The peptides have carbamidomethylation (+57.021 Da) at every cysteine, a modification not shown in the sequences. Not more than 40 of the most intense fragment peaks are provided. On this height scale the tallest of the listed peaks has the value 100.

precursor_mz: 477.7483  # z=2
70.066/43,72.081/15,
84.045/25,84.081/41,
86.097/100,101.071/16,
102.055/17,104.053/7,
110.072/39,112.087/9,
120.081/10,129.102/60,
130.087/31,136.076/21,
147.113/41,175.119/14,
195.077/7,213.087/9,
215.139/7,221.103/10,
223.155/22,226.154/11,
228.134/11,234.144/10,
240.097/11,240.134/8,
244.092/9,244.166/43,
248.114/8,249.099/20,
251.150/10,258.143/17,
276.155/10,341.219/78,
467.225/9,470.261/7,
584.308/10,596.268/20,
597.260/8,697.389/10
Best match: QELNEPPK (99%)
Molecular formula: C41H67N11O15; Error: +0.2 ppm; Backbone bonds with an ion: 6 of 7; Protein match: PDZ and LIM domain protein 1 (PDLIM1, O00151); Protein's organism: Homo sapiens
Peak annotations:
70.066/43 "imm P",72.081/15 "unknown",
84.045/25 "imm E-18",84.081/41 "imm K-17",
86.097/100 "imm L/I",101.071/16 "a1",
102.055/17 "imm E",104.053/7 "unknown",
110.072/39 "unknown",112.087/9 "unknown",
120.081/10 "unknown",129.102/60 "y1-18",
130.087/31 "y1-17",136.076/21 "unknown",
147.113/41 "y1",175.119/14 "unknown",
195.077/7 "unknown",213.087/9 "unknown",
215.139/7 "unknown",221.103/10 "unknown",
223.155/22 "unknown",226.154/11 "y2-18",
228.134/11 "int. LN",234.144/10 "unknown",
240.097/11 "b2-18",240.134/8 "unknown",
244.092/9 "int. NE",244.166/43 "y2",
248.114/8 "unknown",249.099/20 "unknown",
251.150/10 "unknown",258.143/17 "unknown",
276.155/10 "unknown",341.219/78 "y3",
467.225/9 "b4-18",470.261/7 "y4",
584.308/10 "y5",596.268/20 "b5-18",
597.260/8 "unknown",697.389/10 "y6"

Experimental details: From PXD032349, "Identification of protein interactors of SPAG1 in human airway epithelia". Material from Homo sapiens was analysed. Cleaved with trypsin. Mass spectrometer: Q Exactive HF. Fragmentation method: HCD.